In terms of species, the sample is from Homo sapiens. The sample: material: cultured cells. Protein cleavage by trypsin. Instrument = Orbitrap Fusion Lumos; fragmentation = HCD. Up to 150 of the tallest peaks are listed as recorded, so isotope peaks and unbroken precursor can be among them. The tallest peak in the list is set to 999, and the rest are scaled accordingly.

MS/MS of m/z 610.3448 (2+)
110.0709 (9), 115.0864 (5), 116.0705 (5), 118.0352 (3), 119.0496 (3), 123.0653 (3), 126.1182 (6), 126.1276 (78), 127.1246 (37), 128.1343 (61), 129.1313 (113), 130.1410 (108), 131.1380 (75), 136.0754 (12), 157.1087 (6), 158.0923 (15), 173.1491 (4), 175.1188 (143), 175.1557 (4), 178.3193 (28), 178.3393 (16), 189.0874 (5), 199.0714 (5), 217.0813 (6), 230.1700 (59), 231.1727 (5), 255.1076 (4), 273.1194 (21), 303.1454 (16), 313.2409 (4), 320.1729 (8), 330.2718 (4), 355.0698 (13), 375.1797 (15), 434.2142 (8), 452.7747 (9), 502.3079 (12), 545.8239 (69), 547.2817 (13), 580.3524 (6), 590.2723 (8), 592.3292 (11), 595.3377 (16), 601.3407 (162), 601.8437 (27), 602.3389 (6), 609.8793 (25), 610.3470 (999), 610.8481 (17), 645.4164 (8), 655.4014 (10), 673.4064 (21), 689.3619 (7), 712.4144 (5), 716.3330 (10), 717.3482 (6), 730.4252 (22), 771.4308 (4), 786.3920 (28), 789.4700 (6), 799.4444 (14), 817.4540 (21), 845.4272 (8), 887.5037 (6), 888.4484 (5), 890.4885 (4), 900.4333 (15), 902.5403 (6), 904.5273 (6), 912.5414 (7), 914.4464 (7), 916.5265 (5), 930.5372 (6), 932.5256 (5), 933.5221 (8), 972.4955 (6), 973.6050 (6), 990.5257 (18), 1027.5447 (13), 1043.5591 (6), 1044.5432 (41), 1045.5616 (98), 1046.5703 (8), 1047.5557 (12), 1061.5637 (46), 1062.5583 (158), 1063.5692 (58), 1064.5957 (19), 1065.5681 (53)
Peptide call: ESVK(tmt)GSLDR
Chance of being right: 99%
Also possible: -
Formula: C48[13C]4H91N14[15N]O18
Precursor mass error: -1.7 ppm
Observed mass: 1218.675 Da
Order taken from the database: none
What each peak is:
  126.1182 reporter ion
  126.1276 reporter ion
  127.1246 reporter ion
  128.1343 reporter ion
  129.1313 reporter ion
  130.1410 reporter ion
  131.1380 reporter ion
  157.1087 y(1)-H2O
  158.0923 y(1)-NH3
  175.1188 y(1)
  189.0874 a(2)
  199.0714 b(2)-H2O
  217.0813 b(2)
  230.1700 whole tag
  231.1727 whole tag 13C
  273.1194 y(2)-NH3
  452.7747 y(6) 2+
  502.3079 y(7) 2+
  545.8239 y(8) 2+
  547.2817 y(5)
  601.3407 parent-H2O 2+
  601.8437 parent-H2O 2+ 13C
  610.3470 parent 2+
  610.8481 parent 2+ 13C
  655.4014 b(4)-H2O
  673.4064 b(4)
  712.4144 b(5)-H2O
  730.4252 b(5)
  789.4700 a(6)
  799.4444 b(6)-H2O
  817.4540 b(6)
  887.5037 y(6)-NH3
  904.5273 y(6)
  912.5414 b(7)-H2O
  930.5372 b(7)
  1027.5447 b(8)-H2O
  1045.5616 b(8)
  1046.5703 b(8) 13C